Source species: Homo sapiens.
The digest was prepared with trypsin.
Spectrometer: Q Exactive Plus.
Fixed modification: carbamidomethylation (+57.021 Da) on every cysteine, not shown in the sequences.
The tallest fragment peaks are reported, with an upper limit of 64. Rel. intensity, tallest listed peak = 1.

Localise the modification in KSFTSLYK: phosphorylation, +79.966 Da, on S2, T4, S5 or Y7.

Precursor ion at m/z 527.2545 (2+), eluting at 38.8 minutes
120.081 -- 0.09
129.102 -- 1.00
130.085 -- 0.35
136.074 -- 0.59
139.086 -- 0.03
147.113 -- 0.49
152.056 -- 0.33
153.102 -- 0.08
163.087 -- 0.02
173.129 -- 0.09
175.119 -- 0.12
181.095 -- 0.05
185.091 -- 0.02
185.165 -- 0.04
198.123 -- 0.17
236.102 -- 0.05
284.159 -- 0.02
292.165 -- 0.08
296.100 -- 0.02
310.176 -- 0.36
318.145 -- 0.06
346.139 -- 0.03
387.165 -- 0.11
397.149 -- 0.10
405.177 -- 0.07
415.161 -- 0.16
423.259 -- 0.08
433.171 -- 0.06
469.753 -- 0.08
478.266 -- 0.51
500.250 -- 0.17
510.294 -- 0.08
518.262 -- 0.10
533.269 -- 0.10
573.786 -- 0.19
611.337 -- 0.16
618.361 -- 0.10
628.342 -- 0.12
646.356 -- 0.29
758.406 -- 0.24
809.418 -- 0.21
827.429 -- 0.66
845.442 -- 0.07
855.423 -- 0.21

The location is S2: KS[Phospho]FTSLYK. On the basis of b2 at 296.100, y5 at 611.337 and y6 at 758.406, the site that fits is S2, not T4. A fit to y4 at 510.294, y5 at 611.337 and y6 at 758.406 is obtained with S2 and not with S5. Placement on S2 fits y2 at 310.176, y5 at 611.337 and y6 at 758.406; placement on Y7 does not.

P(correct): 0.99
Peaks accounted for: [(129.10, "y1-H2O"), (827.43, "y7-H3PO4"), (136.07, "imm Y"), (478.27, "prec-H3PO4 2+"), (147.11, "y1"), (310.18, "y2"), (130.09, "y1-NH3"), (646.36, "b6-H3PO4"), (758.41, "y6"), (809.42, "b7-H3PO4"), (198.12, "b2-H3PO4"), (611.34, "y5"), (533.27, "b5-H3PO4"), (120.08, "imm F"), (423.26, "y3"), (510.29, "y4"), (292.17, "y2-H2O"), (296.10, "b2")]